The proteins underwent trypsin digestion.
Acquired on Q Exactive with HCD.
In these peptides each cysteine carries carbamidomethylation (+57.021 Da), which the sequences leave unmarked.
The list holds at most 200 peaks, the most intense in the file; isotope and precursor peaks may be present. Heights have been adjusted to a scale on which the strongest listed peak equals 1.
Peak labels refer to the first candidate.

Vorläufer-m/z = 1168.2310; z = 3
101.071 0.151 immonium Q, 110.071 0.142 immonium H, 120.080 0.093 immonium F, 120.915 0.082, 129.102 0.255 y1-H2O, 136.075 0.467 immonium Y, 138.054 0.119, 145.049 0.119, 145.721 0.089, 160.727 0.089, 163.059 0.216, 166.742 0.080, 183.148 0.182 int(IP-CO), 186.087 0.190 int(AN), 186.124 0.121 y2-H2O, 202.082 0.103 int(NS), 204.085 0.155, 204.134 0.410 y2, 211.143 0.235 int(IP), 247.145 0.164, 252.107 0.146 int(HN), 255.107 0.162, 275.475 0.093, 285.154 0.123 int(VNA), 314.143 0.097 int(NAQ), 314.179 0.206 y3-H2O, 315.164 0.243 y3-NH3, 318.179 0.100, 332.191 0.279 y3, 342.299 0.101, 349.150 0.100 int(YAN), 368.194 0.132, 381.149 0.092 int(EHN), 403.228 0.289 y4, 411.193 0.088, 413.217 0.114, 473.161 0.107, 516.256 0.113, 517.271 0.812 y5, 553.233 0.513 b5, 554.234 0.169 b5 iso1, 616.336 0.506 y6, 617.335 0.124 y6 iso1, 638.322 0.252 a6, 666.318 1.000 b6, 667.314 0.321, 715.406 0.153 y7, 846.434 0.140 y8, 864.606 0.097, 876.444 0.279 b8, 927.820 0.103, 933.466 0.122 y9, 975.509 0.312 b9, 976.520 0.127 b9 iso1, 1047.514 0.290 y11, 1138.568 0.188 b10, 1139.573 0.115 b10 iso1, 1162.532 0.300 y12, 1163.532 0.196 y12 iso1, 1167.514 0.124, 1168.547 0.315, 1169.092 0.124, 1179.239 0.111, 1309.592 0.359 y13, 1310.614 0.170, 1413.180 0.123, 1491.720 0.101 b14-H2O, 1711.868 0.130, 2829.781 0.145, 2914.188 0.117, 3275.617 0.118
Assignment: ATEHNIPIVYANSVGGQDDLVFDGGSMVVNAQGK - 90%
PTMs: none | Formula: C151H236N42O52S | Calculated mass: 3501.6834 Da | Precursor mass error: -3.5 ppm | Bond coverage: 16 of 33 | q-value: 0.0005